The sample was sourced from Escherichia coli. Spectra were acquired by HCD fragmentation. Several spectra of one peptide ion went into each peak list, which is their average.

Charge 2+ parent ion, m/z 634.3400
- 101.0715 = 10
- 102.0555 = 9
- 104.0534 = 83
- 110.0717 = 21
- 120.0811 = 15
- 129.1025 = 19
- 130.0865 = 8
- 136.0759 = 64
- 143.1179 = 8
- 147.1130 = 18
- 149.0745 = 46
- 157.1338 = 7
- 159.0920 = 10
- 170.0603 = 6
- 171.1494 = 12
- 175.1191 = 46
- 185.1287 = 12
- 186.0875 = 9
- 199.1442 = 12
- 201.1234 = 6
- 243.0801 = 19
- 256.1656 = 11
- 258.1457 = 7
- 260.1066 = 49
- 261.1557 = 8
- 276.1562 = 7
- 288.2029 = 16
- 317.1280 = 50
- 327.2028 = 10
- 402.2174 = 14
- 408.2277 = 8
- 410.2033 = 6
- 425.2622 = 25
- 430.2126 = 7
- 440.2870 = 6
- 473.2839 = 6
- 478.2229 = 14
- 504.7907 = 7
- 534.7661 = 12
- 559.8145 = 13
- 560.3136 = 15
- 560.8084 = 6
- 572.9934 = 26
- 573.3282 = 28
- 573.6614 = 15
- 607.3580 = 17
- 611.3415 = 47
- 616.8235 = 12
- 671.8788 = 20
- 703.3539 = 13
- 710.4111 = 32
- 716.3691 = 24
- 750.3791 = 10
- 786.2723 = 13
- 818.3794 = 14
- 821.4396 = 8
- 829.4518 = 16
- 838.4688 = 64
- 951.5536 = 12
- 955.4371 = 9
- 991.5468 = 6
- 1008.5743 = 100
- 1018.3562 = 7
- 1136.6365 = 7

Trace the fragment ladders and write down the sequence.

For precursor m/z 634.3400 and charge 2+: neutral mass 1266.665 Da.

y ladder, read from the C-terminal end, beginning with water plus a proton (19.018):
y1 175.1191: +156.1013 = R
y2 288.2029: +113.0838 = L/I
y3 425.2622: +137.0593 = H
y4 611.3415: +186.0793 = W
y5 710.4111: +99.0696 = V
y6 838.4688: +128.0577 = Q
y7 951.5536: +113.0848 = L/I
y8 1008.5743: +57.0207 = G
y9 1136.6365: +128.0622 = Q
Last y -> MH+ (whole peptide): 131.04 = M

b ions read from the N-terminal end; the starting point is a proton (1.007):
b2 260.1066: +259.0993 = a mass that would fit C + R, or M + Q
b3 317.1280: +57.0214 = G
b4 430.2126: +113.0846 = L/I

Answer: the peptide is MQGIQVWHLR, with calculated mass 1266.666 Da. The ladders do not distinguish L from I.

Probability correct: 99%
Matched peaks: 101.07 -> Q immonium, 104.05 -> M immonium, 110.07 -> H immonium, 159.09 -> W immonium, 175.12 -> y1, 186.09 -> int(QG), 243.08 -> b2-17, 260.11 -> b2, 288.20 -> y2, 317.13 -> b3, 402.22 -> a4, 425.26 -> y3, 430.21 -> b4, 504.79 -> y8^2, 611.34 -> y4, 710.41 -> y5, 821.44 -> y6-17, 838.47 -> y6, 951.55 -> y7, 991.55 -> y8-17, 1008.57 -> y8, 1136.64 -> y9